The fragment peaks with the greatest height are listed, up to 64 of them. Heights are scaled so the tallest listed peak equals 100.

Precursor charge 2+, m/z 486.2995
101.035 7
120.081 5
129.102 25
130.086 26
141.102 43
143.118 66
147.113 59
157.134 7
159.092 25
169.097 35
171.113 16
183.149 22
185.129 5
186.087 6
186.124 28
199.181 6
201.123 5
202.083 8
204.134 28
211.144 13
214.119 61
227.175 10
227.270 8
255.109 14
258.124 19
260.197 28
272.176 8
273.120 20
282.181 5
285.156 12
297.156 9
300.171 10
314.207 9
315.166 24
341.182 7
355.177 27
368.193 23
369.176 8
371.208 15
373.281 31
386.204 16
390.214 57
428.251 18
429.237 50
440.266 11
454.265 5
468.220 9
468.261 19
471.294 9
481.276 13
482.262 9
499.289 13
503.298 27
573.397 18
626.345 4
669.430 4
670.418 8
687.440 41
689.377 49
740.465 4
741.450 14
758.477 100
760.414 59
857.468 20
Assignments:
147.113	y1+
260.197	y2+
373.281	y3+
573.397	y5+
687.440	y6+
758.477	y7+
101.035	b1+
214.119	b2+
285.156	b3+
129.102	y1-H2O+
130.086	y1-NH3+
669.430	y6-H2O+
670.418	y6-NH3+
740.465	y7-H2O+
741.450	y7-NH3+
468.220	b5-H2O+
186.124	a2+
255.109	internal-ANS-H2O
273.120	internal-ANS
297.156	internal-NSI-H2O
314.207	internal-SIL
315.166	internal-NSI
386.204	internal-IANS
428.251	internal-NSIL
Hits:
  [+43.0058]-GIANSILIK | fairly high, 85%
PTMs: carbamylation on the N-terminus; Elemental formula: C43H78N12O13; Theoretical neutral mass: 970.5811 Da; Error: +3.4 ppm; Share of listed intensity explained: 43%; Bond coverage: 7 of 8; Stretches of unproven order: S5-I6

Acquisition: Digestion was done with trypsin. Precursors were fragmented using HCD.